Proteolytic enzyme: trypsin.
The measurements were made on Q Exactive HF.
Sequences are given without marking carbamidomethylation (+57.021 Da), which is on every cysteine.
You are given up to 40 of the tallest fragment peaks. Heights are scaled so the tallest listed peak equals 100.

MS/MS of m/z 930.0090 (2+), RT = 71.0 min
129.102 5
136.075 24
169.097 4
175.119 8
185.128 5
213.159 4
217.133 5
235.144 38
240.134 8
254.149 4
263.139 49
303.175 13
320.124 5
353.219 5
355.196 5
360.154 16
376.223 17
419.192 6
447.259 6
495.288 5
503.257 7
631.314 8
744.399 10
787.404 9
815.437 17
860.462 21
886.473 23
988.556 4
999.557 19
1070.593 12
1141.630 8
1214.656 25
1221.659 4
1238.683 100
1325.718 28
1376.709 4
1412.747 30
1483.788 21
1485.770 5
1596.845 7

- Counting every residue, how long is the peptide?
  The peptide is 18 residues long.

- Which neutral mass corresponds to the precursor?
  A neutral mass of 1858.003 Da follows from (m/z − 1.00728) × 2.

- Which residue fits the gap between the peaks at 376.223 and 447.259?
  The distance between the peaks is 71.036, which fits the residue mass of alanine (A), 71.037.

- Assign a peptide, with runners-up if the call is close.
  #1 YVIASSPAALAALQAEQR (secure, 99%)

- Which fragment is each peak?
  175.119 [y1], 303.175 [y2], 503.257 [y4], 631.314 [y5], 744.399 [y6], 815.437 [y7], 886.473 [y8], 999.557 [y9], 1070.593 [y10], 1141.630 [y11], 1238.683 [y12], 1325.718 [y13], 1412.747 [y14], 1483.788 [y15], 263.139 [b2], 376.223 [b3], 447.259 [b4], 1221.659 [y12-NH3], 235.144 [a2], 169.097 [internal PA], 185.128 [internal IA], 213.159 [internal VI], 240.134 [internal PAA], 353.219 [internal PAAL], 495.288 [internal PAALAA], 136.075 [imm. Y]

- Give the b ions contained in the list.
  b2, b3 and b4.